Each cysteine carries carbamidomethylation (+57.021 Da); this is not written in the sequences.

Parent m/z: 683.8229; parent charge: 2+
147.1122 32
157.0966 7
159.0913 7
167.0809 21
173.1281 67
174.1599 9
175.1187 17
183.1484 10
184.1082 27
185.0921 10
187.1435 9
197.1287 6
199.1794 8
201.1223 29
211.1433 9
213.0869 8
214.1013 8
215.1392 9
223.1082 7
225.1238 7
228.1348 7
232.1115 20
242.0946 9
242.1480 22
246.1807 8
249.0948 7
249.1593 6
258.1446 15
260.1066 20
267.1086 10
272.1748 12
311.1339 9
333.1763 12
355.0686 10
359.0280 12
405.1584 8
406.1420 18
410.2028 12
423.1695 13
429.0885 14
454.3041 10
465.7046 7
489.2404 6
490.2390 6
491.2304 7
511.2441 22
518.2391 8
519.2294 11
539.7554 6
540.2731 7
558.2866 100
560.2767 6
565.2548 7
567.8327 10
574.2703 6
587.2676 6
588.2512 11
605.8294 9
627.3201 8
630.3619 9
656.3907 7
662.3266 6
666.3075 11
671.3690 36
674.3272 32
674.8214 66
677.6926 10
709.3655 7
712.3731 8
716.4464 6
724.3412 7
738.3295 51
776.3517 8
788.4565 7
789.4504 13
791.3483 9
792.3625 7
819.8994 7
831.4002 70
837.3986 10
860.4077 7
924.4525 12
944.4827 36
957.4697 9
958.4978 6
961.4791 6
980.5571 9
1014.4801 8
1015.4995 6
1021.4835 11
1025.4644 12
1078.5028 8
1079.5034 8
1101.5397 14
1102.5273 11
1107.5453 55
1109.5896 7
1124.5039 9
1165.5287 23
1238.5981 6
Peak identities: y1 +K = 147.1122, y3 +GE = 333.1763, y5 +PQ = 558.2866, y6 +L = 671.3690, y7 +C = 831.4002, y8 +L = 944.4827, y9 +Y = 1107.5453, y10 +M = 1238.5981, b2 +QM = 260.1066, b3 +Y = 423.1695, y2-H2O = 258.1446, y5-H2O = 540.2731, b2-H2O = 242.0946, b3-H2O = 405.1584, b3-NH3 = 406.1420, b4-H2O = 518.2391, b4-NH3 = 519.2294, b6-H2O = 791.3483, a2 = 232.1115, precursor-H2O(2+) = 674.8214
Peptide call: QMYLCLPQGEK
How sure: 99%
Theoretical neutral mass: 1365.6421 Da
Precursor mass error: -7.9 ppm
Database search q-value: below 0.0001
Observed mass: 1365.631 Da
Residues whose order the peaks leave open: P7-Q8, G9-E10

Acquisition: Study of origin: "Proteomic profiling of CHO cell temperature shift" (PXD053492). The biological material was derived from Cricetulus griseus. The sample: strain: CHO-K1 (monoclonal antibody producing); material: cells; medium: SFM-II; treatment: temperature shift to 31 °C. Proteolysis was carried out with trypsin. Acquired on Orbitrap Eclipse with HCD.